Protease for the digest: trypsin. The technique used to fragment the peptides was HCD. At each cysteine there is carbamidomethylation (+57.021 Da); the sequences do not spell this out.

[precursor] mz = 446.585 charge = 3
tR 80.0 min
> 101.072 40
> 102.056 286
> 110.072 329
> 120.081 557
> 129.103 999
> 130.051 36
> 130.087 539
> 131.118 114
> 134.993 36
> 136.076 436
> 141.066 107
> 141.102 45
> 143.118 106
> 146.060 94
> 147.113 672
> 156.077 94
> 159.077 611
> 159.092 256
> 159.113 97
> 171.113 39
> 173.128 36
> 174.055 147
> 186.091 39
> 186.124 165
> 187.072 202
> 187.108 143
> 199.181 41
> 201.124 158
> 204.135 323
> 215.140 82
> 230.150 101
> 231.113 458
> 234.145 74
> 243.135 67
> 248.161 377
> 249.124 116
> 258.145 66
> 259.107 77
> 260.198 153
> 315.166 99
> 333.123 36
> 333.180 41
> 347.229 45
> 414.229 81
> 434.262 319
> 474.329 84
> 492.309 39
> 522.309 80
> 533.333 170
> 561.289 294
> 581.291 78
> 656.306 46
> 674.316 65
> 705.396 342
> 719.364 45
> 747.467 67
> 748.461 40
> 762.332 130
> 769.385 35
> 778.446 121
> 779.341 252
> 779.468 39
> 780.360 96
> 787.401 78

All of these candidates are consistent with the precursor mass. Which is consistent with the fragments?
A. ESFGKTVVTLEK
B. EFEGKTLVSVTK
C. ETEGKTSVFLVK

B
Matched b and y ions by option: 1 for A, 6 for B and 1 for C.

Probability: 99%
Fragment ions:
m/z 102.056: a1
m/z 120.081: imm(F)
m/z 129.103: y1-H2O
m/z 130.087: y1-NH3
m/z 147.113: y1
m/z 230.150: y2-H2O
m/z 248.161: y2
m/z 249.124: a2
m/z 259.107: b2-H2O
m/z 315.166: internal-EGK
m/z 347.229: y3
m/z 434.262: y4
m/z 522.309: y10-H2O^2
m/z 533.333: y5
m/z 674.316: b6-H2O
m/z 747.467: y7
m/z 787.401: b7-H2O